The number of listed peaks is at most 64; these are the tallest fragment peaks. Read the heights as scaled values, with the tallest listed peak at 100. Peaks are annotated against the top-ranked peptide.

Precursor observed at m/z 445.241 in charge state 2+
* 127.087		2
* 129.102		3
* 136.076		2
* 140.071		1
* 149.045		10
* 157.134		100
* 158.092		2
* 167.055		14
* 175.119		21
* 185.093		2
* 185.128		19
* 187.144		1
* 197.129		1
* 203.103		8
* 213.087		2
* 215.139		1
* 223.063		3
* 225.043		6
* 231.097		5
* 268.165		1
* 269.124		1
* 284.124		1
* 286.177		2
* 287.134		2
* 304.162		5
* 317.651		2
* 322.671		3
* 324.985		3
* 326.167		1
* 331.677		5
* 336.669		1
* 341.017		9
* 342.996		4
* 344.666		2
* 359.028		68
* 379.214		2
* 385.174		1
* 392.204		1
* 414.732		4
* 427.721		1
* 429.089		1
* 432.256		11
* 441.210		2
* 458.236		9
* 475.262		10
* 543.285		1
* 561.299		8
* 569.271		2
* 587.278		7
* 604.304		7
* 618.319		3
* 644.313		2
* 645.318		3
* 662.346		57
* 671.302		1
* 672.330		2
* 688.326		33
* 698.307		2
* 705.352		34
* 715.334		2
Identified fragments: 175.119 -> y1, 304.162 -> y2, 475.262 -> y3, 604.304 -> y4, 705.352 -> y5, 185.128 -> b2, 286.177 -> b3, 158.092 -> y1-NH3, 287.134 -> y2-NH3, 458.236 -> y3-NH3, 587.278 -> y4-NH3, 688.326 -> y5-NH3, 344.666 -> y5-NH3^2, 268.165 -> b3-H2O, 157.134 -> a2, 187.144 -> internal IT-CO, 197.129 -> internal IT-H2O, 203.103 -> internal TE-CO, 213.087 -> internal TE-H2O, 215.139 -> internal IT, 231.097 -> internal TE
Matches:
1. AITEK[Carbamyl]ER, probability 0.90
Share of listed intensity explained: 52%
Bond coverage: 5 of 6
Species: Salpingoeca rosetta
Order taken from the database: A1-I2

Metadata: Proteolytic enzyme: trypsin.